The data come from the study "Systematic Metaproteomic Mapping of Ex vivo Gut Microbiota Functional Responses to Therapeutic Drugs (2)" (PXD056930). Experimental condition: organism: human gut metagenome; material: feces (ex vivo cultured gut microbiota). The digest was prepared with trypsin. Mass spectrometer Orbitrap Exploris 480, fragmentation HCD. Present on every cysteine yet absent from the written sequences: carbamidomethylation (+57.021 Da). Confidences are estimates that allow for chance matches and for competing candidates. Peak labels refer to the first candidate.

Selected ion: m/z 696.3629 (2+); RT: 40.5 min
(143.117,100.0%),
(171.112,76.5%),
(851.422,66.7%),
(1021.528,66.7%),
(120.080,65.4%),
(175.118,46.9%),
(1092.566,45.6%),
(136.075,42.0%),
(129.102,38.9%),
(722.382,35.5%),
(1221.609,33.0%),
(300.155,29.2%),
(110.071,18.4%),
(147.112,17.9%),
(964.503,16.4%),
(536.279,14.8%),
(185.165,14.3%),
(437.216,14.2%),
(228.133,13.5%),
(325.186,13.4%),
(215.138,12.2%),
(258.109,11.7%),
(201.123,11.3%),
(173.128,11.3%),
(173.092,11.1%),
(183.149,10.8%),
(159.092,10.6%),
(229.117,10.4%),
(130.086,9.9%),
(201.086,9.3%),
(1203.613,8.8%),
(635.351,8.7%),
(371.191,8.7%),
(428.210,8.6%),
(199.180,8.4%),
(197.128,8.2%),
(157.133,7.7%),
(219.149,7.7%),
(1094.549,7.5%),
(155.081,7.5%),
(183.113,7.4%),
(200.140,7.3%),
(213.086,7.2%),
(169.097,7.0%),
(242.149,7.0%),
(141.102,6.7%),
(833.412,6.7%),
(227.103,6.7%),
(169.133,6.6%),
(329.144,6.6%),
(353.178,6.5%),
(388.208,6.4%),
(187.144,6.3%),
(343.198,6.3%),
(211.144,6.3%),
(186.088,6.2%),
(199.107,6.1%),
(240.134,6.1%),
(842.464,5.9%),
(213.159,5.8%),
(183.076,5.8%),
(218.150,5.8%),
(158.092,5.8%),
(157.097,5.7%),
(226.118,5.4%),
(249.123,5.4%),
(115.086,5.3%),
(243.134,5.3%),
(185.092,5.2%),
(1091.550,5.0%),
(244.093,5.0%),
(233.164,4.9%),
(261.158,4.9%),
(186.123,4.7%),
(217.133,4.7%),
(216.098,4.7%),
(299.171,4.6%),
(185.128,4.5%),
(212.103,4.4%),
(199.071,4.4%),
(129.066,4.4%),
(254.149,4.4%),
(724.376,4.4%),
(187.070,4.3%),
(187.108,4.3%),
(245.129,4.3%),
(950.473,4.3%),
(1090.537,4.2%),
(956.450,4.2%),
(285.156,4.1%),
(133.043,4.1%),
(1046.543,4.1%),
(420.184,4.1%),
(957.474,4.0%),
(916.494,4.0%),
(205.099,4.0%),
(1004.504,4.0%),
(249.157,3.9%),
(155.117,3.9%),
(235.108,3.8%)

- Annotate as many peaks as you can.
  143.12 → a2
171.11 → b2
851.42 → y7
1021.53 → y9
120.08 → immonium F
175.12 → y1
1092.57 → y10
722.38 → y6
1221.61 → y11
300.16 → b3
964.50 → y8
536.28 → y4
437.22 → y3
215.14 → internal IE-CO
258.11 → internal EAG
201.12 → internal VE-CO
173.09 → internal EA-CO
229.12 → internal VE
201.09 → internal EA
635.35 → y5
371.19 → b4
428.21 → b5
169.10 → internal SV-H2O
242.15 → internal AGI
833.41 → y7-H2O
353.18 → b4-H2O
343.20 → a4
183.08 → internal EA-H2O
158.09 → y1-NH3
243.13 → internal IE
129.07 → internal AG
187.11 → internal SV
420.18 → y3-NH3
1004.50 → y9-NH3

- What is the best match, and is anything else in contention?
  {"AVEAGIESVVFDR": "99%"}

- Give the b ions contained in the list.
  b2, b3, b4 and b5.